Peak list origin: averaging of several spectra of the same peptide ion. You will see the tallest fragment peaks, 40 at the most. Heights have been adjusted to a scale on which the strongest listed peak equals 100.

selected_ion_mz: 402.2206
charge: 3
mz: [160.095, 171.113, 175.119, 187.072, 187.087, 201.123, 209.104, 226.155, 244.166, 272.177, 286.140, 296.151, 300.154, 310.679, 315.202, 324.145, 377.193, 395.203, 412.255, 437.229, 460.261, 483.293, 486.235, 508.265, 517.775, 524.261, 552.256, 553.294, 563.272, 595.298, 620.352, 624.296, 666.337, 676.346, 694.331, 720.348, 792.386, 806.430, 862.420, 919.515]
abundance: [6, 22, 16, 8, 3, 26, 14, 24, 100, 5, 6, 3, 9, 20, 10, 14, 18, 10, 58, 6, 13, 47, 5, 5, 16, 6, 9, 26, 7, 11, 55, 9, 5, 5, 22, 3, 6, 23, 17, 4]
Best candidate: VADLWHAPAPK
Probability correct: 99%
PTMs: none | Elemental formula: C57H85N15O14 | Calculated mass: 1203.6400 Da | Bonds covered: 9 of 10
Fragment matches:
244.166	y2
315.202	y3
412.255	y4
483.293	y5
620.352	y6
310.679	y6²⁺
806.430	y7
919.515	y8
460.261	y8²⁺
517.775	y9²⁺
553.294	y10²⁺
171.113	b2
286.140	b3
226.155	y2-H2O
395.203	y7-NH3²⁺
187.072	internal AD
209.104	internal HA
296.151	internal WH-CO
300.154	internal ADL
324.145	internal WH
377.193	internal HAPA
437.229	internal LWH
486.235	internal ADLW
508.265	internal LWHA
552.256	internal DLWH

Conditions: The sample was prepared from Escherichia coli. Fragment ions were generated by HCD.